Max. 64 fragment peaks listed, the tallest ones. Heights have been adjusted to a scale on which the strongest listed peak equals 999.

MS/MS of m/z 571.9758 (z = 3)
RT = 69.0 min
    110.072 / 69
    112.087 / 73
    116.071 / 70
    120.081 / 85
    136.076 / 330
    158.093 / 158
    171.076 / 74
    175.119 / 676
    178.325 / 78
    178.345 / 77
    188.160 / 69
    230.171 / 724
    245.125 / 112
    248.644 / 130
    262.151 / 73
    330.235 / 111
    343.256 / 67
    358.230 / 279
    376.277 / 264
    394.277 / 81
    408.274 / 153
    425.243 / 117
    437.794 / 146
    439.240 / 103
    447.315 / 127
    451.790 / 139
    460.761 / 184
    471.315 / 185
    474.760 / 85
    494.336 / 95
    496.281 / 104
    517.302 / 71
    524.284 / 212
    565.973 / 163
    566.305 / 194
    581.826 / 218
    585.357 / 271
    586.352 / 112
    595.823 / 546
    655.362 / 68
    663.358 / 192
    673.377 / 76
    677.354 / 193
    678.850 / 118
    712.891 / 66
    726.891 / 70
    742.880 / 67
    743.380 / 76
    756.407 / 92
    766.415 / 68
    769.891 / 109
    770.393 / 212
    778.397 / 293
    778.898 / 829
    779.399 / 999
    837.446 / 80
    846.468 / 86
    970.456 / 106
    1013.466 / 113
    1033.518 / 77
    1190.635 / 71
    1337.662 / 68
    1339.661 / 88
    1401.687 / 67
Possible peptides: unassigned
Neutral mass: 1712.906 Da

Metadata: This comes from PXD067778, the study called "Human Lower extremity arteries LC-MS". This one is from Homo sapiens. Experimental condition: material: lower extremity artery. Proteins were cut into peptides with trypsin. Fragmentation: HCD; instrument: TripleTOF 5600.